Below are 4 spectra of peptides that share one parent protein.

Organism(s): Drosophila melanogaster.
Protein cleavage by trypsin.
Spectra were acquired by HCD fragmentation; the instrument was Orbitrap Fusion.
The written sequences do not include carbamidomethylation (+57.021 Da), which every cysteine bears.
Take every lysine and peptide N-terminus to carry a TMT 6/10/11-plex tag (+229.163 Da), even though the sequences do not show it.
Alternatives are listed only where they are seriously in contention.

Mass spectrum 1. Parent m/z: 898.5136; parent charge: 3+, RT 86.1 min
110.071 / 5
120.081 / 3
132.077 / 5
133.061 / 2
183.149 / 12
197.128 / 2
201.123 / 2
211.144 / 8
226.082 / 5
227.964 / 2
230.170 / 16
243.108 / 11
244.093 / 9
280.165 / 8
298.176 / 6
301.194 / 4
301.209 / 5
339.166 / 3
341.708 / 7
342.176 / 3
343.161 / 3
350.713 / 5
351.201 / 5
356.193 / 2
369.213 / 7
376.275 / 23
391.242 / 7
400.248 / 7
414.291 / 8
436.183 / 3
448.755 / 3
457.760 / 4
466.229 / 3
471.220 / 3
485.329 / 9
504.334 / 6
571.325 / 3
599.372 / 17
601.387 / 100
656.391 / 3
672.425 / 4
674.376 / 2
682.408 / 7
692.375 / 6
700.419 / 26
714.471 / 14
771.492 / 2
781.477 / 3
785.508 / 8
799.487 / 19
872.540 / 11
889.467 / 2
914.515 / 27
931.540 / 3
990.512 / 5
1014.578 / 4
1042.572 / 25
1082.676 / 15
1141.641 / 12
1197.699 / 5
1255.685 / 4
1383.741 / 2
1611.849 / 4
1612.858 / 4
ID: ALANTVDQVNQLDPLSALPQK
Estimated confidence: 99%
Fragment ions:
110.071 / 5 = ?
120.081 / 3 = ?
132.077 / 5 = ?
133.061 / 2 = ?
183.149 / 12 = int(PL-CO)
197.128 / 2 = ?
201.123 / 2 = int(TV)
211.144 / 8 = int(PL)
226.082 / 5 = ?
227.964 / 2 = ?
230.170 / 16 = tag ion
243.108 / 11 = int(NQ)
244.093 / 9 = int(DQ)
280.165 / 8 = int(PLS-H2O)
298.176 / 6 = int(PLS)
301.194 / 4 = y3 2+
301.209 / 5 = b1
339.166 / 3 = ?
341.708 / 7 = ?
342.176 / 3 = int(QVN)
343.161 / 3 = int(VDQ)
350.713 / 5 = ?
351.201 / 5 = ?
356.193 / 2 = int(NQL)
369.213 / 7 = int(PLSA)
376.275 / 23 = y1
391.242 / 7 = ?
400.248 / 7 = ?
414.291 / 8 = b2
436.183 / 3 = ?
448.755 / 3 = ?
457.760 / 4 = ?
466.229 / 3 = ?
471.220 / 3 = int(NQLD)
485.329 / 9 = b3
504.334 / 6 = y2
571.325 / 3 = ?
599.372 / 17 = b4
601.387 / 100 = y3
656.391 / 3 = ?
672.425 / 4 = a5
674.376 / 2 = ?
682.408 / 7 = b5-H2O
692.375 / 6 = ?
700.419 / 26 = b5
714.471 / 14 = y4
771.492 / 2 = a6
781.477 / 3 = b6-H2O
785.508 / 8 = y5
799.487 / 19 = b6
872.540 / 11 = y6
889.467 / 2 = ?
914.515 / 27 = b7
931.540 / 3 = ?
990.512 / 5 = ?
1014.578 / 4 = a8
1042.572 / 25 = b8
1082.676 / 15 = y8
1141.641 / 12 = b9
1197.699 / 5 = y9
1255.685 / 4 = b10
1383.741 / 2 = b11
1611.849 / 4 = b13
1612.858 / 4 = b13 M+1

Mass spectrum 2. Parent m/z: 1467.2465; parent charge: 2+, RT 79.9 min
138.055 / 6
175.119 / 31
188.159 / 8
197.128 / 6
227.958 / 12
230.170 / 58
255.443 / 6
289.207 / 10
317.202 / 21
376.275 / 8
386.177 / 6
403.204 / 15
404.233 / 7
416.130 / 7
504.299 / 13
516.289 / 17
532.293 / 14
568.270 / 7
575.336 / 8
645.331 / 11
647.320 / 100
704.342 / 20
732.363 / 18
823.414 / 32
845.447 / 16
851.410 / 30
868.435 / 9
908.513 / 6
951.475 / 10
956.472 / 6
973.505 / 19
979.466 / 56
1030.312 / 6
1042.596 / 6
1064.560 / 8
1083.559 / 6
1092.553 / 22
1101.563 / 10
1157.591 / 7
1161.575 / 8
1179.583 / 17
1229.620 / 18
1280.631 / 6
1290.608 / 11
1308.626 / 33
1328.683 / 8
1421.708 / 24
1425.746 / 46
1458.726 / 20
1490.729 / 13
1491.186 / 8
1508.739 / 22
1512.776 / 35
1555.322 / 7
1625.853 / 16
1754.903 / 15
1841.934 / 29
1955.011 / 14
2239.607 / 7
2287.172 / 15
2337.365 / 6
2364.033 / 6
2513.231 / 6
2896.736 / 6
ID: SSQDGFQLSELSPVQQQLSEINNR
Estimated confidence: 99%
Fragment ions:
138.055 / 6 = ?
175.119 / 31 = y1
188.159 / 8 = ?
197.128 / 6 = int(PV)
227.958 / 12 = ?
230.170 / 58 = tag ion
255.443 / 6 = ?
289.207 / 10 = a1
317.202 / 21 = b1
376.275 / 8 = ?
386.177 / 6 = y3-NH3
403.204 / 15 = y3
404.233 / 7 = b2
416.130 / 7 = ?
504.299 / 13 = a3
516.289 / 17 = y4
532.293 / 14 = b3
568.270 / 7 = ?
575.336 / 8 = ?
645.331 / 11 = y5
647.320 / 100 = b4
704.342 / 20 = b5
732.363 / 18 = y6
823.414 / 32 = a6
845.447 / 16 = y7
851.410 / 30 = b6
868.435 / 9 = ?
908.513 / 6 = ?
951.475 / 10 = a7
956.472 / 6 = y8-NH3
973.505 / 19 = y8
979.466 / 56 = b7
1030.312 / 6 = ?
1042.596 / 6 = ?
1064.560 / 8 = a8
1083.559 / 6 = y9-H2O
1092.553 / 22 = b8
1101.563 / 10 = y9
1157.591 / 7 = ?
1161.575 / 8 = b9-H2O
1179.583 / 17 = b9
1229.620 / 18 = y10
1280.631 / 6 = a10
1290.608 / 11 = b10-H2O
1308.626 / 33 = b10
1328.683 / 8 = y11
1421.708 / 24 = b11
1425.746 / 46 = y12
1458.726 / 20 = parent-NH3 2+
1490.729 / 13 = b12-H2O
1491.186 / 8 = ?
1508.739 / 22 = b12
1512.776 / 35 = y13
1555.322 / 7 = ?
1625.853 / 16 = y14
1754.903 / 15 = y15
1841.934 / 29 = y16
1955.011 / 14 = y17
2239.607 / 7 = ?
2287.172 / 15 = y20
2337.365 / 6 = ?
2364.033 / 6 = ?
2513.231 / 6 = ?
2896.736 / 6 = ?

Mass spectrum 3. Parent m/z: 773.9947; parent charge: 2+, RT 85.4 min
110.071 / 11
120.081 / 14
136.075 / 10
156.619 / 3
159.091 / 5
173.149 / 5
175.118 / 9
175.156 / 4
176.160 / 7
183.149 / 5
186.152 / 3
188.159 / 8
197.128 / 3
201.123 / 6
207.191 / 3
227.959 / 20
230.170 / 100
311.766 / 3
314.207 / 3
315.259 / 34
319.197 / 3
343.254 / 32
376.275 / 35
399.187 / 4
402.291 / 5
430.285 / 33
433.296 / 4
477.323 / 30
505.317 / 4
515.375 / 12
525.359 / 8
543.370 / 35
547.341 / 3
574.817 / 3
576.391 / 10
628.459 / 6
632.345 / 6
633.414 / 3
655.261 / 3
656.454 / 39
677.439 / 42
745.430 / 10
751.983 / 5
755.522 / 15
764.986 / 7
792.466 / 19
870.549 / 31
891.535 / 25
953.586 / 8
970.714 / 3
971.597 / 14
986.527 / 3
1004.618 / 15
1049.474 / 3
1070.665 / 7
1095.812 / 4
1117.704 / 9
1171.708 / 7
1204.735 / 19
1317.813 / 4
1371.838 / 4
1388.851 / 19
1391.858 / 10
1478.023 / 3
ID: ISLIVDTVTK
Estimated confidence: 99%
Fragment ions:
110.071 / 11 = ?
120.081 / 14 = ?
136.075 / 10 = ?
156.619 / 3 = ?
159.091 / 5 = ?
173.149 / 5 = ?
175.118 / 9 = ?
175.156 / 4 = ?
176.160 / 7 = ?
183.149 / 5 = ?
186.152 / 3 = ?
188.159 / 8 = ?
197.128 / 3 = ?
201.123 / 6 = int(SL)
207.191 / 3 = ?
227.959 / 20 = ?
230.170 / 100 = tag ion
311.766 / 3 = ?
314.207 / 3 = int(SLI)
315.259 / 34 = a1
319.197 / 3 = ?
343.254 / 32 = b1
376.275 / 35 = y1
399.187 / 4 = ?
402.291 / 5 = a2
430.285 / 33 = b2
433.296 / 4 = ?
477.323 / 30 = y2
505.317 / 4 = ?
515.375 / 12 = a3
525.359 / 8 = b3-H2O
543.370 / 35 = b3
547.341 / 3 = ?
574.817 / 3 = ?
576.391 / 10 = y3
628.459 / 6 = a4
632.345 / 6 = ?
633.414 / 3 = ?
655.261 / 3 = ?
656.454 / 39 = b4
677.439 / 42 = y4
745.430 / 10 = ?
751.983 / 5 = ?
755.522 / 15 = b5
764.986 / 7 = parent-H2O 2+
792.466 / 19 = y5
870.549 / 31 = b6
891.535 / 25 = y6
953.586 / 8 = b7-H2O
970.714 / 3 = ?
971.597 / 14 = b7
986.527 / 3 = ?
1004.618 / 15 = y7
1049.474 / 3 = ?
1070.665 / 7 = b8
1095.812 / 4 = ?
1117.704 / 9 = y8
1171.708 / 7 = b9
1204.735 / 19 = y9
1317.813 / 4 = ?
1371.838 / 4 = ?
1388.851 / 19 = ?
1391.858 / 10 = ?
1478.023 / 3 = ?

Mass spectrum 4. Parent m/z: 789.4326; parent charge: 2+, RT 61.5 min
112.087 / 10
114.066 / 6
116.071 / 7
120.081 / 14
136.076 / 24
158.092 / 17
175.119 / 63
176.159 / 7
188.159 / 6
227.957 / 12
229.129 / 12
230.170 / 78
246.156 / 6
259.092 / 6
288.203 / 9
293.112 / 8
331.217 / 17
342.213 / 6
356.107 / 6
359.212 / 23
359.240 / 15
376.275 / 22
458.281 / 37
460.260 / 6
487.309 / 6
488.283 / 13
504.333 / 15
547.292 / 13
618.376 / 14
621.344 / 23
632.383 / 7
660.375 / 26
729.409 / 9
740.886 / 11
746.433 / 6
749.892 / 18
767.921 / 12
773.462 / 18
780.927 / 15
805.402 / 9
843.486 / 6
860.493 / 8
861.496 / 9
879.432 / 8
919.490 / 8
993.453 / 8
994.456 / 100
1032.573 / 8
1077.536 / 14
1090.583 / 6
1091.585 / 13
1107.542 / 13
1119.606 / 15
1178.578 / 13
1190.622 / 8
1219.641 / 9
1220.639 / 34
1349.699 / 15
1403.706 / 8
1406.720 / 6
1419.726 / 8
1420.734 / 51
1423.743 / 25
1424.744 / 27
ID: ETSLLSTEELAR
Estimated confidence: 99%
Fragment ions:
112.087 / 10 = immonium R-NH3
114.066 / 6 = ?
116.071 / 7 = ?
120.081 / 14 = ?
136.076 / 24 = ?
158.092 / 17 = y1-NH3
175.119 / 63 = y1
176.159 / 7 = ?
188.159 / 6 = ?
227.957 / 12 = ?
229.129 / 12 = y2-NH3
230.170 / 78 = tag ion
246.156 / 6 = y2
259.092 / 6 = ?
288.203 / 9 = ?
293.112 / 8 = ?
331.217 / 17 = a1
342.213 / 6 = y3-NH3
356.107 / 6 = ?
359.212 / 23 = b1
359.240 / 15 = y3
376.275 / 22 = ?
458.281 / 37 = ?
460.260 / 6 = b2
487.309 / 6 = ?
488.283 / 13 = y4
504.333 / 15 = ?
547.292 / 13 = b3
618.376 / 14 = ?
621.344 / 23 = ?
632.383 / 7 = a4
660.375 / 26 = b4
729.409 / 9 = ?
740.886 / 11 = ?
746.433 / 6 = ?
749.892 / 18 = ?
767.921 / 12 = ?
773.462 / 18 = b5
780.927 / 15 = parent-NH3 2+
805.402 / 9 = y7
843.486 / 6 = ?
860.493 / 8 = b6
861.496 / 9 = ?
879.432 / 8 = ?
919.490 / 8 = ?
993.453 / 8 = ?
994.456 / 100 = ?
1032.573 / 8 = ?
1077.536 / 14 = ?
1090.583 / 6 = b8
1091.585 / 13 = ?
1107.542 / 13 = ?
1119.606 / 15 = ?
1178.578 / 13 = ?
1190.622 / 8 = ?
1219.641 / 9 = ?
1220.639 / 34 = ?
1349.699 / 15 = ?
1403.706 / 8 = ?
1406.720 / 6 = ?
1419.726 / 8 = ?
1420.734 / 51 = ?
1423.743 / 25 = ?
1424.744 / 27 = ?

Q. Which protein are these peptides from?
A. Short stop, isoform H (shot, A1Z9J3).